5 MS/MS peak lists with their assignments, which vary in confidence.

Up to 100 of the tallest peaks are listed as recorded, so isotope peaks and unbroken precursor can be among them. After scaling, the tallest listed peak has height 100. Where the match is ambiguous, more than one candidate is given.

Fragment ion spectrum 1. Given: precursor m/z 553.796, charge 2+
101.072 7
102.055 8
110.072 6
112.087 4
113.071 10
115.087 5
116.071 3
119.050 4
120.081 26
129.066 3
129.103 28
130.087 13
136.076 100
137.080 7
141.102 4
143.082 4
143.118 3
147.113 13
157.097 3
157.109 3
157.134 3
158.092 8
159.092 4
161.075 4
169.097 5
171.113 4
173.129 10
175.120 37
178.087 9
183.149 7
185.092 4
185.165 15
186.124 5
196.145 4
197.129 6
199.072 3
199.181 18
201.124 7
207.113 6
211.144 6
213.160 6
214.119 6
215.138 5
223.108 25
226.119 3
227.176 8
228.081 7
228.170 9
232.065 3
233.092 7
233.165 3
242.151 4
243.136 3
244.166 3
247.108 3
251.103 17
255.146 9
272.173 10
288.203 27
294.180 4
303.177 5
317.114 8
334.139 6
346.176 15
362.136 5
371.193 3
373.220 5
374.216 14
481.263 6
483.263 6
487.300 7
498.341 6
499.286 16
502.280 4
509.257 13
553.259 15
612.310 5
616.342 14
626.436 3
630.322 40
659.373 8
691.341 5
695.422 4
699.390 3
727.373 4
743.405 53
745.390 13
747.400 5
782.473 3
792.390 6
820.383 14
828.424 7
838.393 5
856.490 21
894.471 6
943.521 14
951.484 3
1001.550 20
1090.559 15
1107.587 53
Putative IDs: {"YSILQ[Deamidated]QTPR": "strong, 85%", "YSILQQ[Deamidated]TPR": "very weak, 10%"}
Localization is not certain.
Marked peaks for the first candidate: 101.072 [imm Q], 112.087 [imm R-17], 136.076 [imm Y], 137.080 [imm Y iso1], 157.109 [y1-18], 158.092 [y1-17], 175.120 [y1], 223.108 [a2], 233.092 [b2-18], 251.103 [b2], 255.146 [y2-17], 272.173 [y2], 346.176 [b3-18], 371.193 [int. LQ[Deamidated]Q], 373.220 [y3], 483.263 [y4-18], 612.310 [y5-18], 630.322 [y5], 743.405 [y6], 856.490 [y7], 943.521 [y8]

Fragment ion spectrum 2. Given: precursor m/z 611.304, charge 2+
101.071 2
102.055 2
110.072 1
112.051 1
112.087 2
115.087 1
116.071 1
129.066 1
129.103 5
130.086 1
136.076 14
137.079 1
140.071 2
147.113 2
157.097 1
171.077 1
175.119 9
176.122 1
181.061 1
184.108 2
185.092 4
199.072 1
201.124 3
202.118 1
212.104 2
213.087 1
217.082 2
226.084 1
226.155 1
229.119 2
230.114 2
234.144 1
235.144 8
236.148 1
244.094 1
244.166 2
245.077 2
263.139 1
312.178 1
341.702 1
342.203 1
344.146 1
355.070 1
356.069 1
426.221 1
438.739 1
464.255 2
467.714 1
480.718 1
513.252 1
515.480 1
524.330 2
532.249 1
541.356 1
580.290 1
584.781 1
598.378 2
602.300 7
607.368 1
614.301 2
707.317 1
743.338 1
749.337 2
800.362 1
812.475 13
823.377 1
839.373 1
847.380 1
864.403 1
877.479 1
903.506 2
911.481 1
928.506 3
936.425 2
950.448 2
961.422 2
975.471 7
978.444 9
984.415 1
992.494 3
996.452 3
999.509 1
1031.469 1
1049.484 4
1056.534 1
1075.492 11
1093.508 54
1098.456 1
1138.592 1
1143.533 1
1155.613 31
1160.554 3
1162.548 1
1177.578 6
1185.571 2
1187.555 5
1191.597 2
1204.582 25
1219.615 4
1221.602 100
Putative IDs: unknown

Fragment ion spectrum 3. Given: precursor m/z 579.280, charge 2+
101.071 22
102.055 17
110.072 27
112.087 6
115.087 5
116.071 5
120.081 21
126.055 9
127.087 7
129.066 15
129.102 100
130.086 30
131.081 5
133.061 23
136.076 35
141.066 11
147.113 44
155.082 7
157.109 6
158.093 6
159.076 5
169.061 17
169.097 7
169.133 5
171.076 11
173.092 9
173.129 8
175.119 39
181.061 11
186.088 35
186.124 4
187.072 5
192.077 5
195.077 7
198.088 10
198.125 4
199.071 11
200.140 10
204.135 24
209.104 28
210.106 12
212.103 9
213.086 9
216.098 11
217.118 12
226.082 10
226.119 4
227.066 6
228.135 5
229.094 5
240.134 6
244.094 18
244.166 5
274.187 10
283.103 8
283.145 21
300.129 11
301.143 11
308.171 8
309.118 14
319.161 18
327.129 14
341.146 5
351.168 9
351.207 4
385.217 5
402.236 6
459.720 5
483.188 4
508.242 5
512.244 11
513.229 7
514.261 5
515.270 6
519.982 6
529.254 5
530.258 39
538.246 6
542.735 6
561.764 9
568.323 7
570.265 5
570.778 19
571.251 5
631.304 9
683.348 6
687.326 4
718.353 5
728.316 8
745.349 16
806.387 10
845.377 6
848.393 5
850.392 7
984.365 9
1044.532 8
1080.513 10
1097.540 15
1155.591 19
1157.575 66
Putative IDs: {"ANNLNTPNN[Deamidated]GK": "very strong, 99%"}
Marked peaks: 129.102 [y1-18], 130.086 [y1-17], 147.113 [y1], 158.093 [a2], 169.061 [b2-17], 186.088 [b2], 186.124 [y2-18], 204.135 [y2], 283.103 [b3-17], 300.129 [b3], 319.161 [y3], 327.129 [int. PNN[Deamidated]], 513.229 [y5-17], 530.258 [y5], 631.304 [y6], 728.316 [y7-17], 745.349 [y7]

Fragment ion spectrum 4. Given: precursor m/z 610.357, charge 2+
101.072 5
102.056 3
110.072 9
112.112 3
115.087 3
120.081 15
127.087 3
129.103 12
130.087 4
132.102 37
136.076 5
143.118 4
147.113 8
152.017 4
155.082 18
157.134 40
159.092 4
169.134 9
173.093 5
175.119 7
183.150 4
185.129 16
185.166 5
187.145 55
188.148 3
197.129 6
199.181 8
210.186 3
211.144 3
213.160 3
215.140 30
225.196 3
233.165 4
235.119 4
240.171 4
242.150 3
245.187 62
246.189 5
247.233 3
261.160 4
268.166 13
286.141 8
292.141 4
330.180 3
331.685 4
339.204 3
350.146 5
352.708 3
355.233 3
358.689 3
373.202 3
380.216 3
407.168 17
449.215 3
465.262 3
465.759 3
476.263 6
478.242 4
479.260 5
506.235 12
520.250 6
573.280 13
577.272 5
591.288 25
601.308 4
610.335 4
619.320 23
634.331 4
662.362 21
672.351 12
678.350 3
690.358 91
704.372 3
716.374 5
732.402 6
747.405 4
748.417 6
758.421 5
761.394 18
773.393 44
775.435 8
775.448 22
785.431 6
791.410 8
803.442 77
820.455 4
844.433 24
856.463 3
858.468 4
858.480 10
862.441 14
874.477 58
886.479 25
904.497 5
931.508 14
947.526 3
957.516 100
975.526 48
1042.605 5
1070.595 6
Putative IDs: {"AIGPHDVLATLL": "very strong, 99%"}
Marked peaks: 110.072 [imm H], 127.087 [int. GP-28], 132.102 [y1], 155.082 [int. GP], 157.134 [a2], 173.093 [int. AT], 185.129 [b2], 185.166 [int. VL-28], 187.145 [int. TL-28], 188.148 [int. TL-28 iso1], 197.129 [int. TL-18], 213.160 [int. VL], 215.140 [int. TL], 235.119 [int. PH], 242.150 [b3], 245.187 [y2], 246.189 [y2 iso1], 268.166 [int. IGP], 292.141 [int. GPH], 339.204 [b4], 350.146 [int. PHD], 407.168 [int. GPHD], 449.215 [int. PHDV], 476.263 [b5], 479.260 [b10-18(2+)], 573.280 [b6-18], 591.288 [b6], 662.362 [a7], 672.351 [b7-18], 690.358 [b7], 775.448 [a8], 785.431 [b8-18], 803.442 [b8], 856.463 [b9-18], 874.477 [b9], 947.526 [a10], 957.516 [b10-18], 975.526 [b10], 1070.595 [b11-18]

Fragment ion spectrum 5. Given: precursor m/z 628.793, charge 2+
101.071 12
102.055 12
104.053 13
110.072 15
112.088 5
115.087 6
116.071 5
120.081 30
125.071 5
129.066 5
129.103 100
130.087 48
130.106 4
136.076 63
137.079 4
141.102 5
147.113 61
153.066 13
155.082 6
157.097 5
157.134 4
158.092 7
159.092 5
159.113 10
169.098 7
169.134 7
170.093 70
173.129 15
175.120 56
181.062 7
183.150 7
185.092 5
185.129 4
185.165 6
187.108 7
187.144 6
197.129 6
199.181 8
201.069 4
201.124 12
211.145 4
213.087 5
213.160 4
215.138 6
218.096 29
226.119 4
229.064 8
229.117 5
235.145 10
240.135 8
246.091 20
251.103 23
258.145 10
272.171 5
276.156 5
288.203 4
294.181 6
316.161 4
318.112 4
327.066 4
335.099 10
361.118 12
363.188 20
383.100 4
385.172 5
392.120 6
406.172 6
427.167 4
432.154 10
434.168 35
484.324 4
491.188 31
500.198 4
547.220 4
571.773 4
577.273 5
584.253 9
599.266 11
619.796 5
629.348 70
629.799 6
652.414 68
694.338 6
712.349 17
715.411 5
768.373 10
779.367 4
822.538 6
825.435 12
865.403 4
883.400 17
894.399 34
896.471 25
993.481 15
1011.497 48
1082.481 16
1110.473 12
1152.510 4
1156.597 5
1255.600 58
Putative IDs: {"NMDAIIVDSEK + a sodium ion in place of a proton (+21.982 Da) (site open)": "strong, 90%"}
Marked peaks: 102.055 [imm E], 104.053 [imm M], 129.103 [y1-18], 130.087 [y1-17], 130.106 [y1-18 iso1], 147.113 [y1], 218.096 [a2], 229.064 [b2-17], 246.091 [b2], 258.145 [y2-18], 276.156 [y2], 318.112 [int. MDA], 361.118 [b3], 363.188 [y3], 432.154 [b4], 500.198 [y4], 571.773 [y10(2+)], 599.266 [y5], 694.338 [y6-18], 712.349 [y6], 825.435 [y7], 894.399 [b8], 896.471 [y8], 993.481 [y9-18], 1011.497 [y9], 1082.481 [a10], 1110.473 [b10]

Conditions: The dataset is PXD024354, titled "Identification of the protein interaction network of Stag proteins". Organism: Homo sapiens. The study maps chromatin-bound STAG1 (SA1) interaction partners in HCT116 cells with and without acute auxin-induced RAD21 (cohesin) degradation. SA1 immunoprecipitations from untreated, auxin-treated, control siRNA and SA1 siRNA cells, plus IgG mock pulldowns, were compared by label-free quantification in three biological replicates. The proteins underwent trypsin digestion. Recorded on Q Exactive. Charge deconvolution was applied to those fragments whose charge was readable.